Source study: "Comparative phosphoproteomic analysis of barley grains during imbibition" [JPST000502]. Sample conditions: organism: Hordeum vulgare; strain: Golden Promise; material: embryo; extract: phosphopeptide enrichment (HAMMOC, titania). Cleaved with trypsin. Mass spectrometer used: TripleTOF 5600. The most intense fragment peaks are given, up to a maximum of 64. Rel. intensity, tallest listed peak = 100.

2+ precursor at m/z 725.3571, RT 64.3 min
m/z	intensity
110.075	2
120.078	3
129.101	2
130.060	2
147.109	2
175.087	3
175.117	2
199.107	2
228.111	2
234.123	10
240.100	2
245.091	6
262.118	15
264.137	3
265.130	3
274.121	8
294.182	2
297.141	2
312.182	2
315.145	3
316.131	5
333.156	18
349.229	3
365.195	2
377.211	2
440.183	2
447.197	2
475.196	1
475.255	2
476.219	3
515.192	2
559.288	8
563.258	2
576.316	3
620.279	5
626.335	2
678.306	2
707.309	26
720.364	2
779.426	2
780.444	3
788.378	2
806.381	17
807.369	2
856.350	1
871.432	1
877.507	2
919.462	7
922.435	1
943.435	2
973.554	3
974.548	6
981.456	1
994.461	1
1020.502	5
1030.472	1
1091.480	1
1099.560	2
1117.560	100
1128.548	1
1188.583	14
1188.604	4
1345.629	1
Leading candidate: NFAPTIVSGSWDR (very strong)
Mods: none | Molecular formula: C65H96N18O20 | Monoisotopic mass: 1448.7048 Da | Mass error: -3.6 ppm | Matched intensity: 74% | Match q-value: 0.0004 | Cleavage: one end was not made by the enzyme | Residues whose order the peaks leave open: N1-F2, W11-D12
Peak assignments: {"Imm-F": 120.078, "y1": 175.117, "internal-PT": 199.107, "a2": 234.123, "b2-NH3": 245.091, "b2": 262.118, "internal-SW": 274.121, "b3-H2O": 315.145, "b3-NH3": 316.131, "b3": 333.156, "y3": 476.219, "y10^2": 559.288, "y4": 563.258, "y5": 620.279, "b6-H2O": 626.335, "y6": 707.309, "y7-H2O": 788.378, "y7": 806.381, "y8": 919.462, "y9": 1020.502, "y10-H2O": 1099.560, "y10": 1117.560, "y11": 1188.604}